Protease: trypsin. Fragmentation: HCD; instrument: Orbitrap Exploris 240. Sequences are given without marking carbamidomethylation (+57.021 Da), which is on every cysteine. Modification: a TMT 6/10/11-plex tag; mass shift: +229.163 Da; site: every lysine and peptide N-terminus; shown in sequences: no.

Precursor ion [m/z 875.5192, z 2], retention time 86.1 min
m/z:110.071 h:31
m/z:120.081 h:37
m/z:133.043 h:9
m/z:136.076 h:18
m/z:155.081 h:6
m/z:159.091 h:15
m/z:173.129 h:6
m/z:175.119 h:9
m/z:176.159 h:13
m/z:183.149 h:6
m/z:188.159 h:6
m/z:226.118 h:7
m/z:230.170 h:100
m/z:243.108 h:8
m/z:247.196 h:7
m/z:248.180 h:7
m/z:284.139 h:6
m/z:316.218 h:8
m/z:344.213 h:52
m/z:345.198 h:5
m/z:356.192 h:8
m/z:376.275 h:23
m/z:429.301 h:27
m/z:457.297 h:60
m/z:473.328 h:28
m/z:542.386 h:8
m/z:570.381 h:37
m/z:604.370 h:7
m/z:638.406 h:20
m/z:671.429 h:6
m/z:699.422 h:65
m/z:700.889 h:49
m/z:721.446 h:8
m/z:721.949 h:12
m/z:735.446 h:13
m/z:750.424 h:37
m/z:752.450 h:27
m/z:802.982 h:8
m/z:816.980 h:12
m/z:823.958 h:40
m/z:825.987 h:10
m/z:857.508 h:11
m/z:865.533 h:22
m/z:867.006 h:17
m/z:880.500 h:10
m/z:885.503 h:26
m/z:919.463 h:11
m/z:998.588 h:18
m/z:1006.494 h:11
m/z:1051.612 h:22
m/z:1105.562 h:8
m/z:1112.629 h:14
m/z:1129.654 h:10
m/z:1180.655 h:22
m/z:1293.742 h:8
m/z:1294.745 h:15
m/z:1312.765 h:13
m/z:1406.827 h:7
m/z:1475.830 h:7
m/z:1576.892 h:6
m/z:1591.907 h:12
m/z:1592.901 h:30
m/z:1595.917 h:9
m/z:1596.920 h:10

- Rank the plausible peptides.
    NLIEWLNKYV [99%]

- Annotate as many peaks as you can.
  136.076 is Y immonium, 159.091 is W immonium, 230.170 is cleaved tag, 316.218 is a1+, 344.213 is b1+, 429.301 is a2+, 457.297 is b2+, 542.386 is a3+, 570.381 is b3+, 638.406 is y3+, 671.429 is a4+, 699.422 is b4+, 735.446 is b8++, 752.450 is y4+, 816.980 is b9++, 857.508 is a5+, 865.533 is y5+, 867.006 is parent-NH3++, 885.503 is b5+, 998.588 is b6+, 1051.612 is y6+, 1112.629 is b7+, 1180.655 is y7+, 1293.742 is y8+, 1406.827 is y9+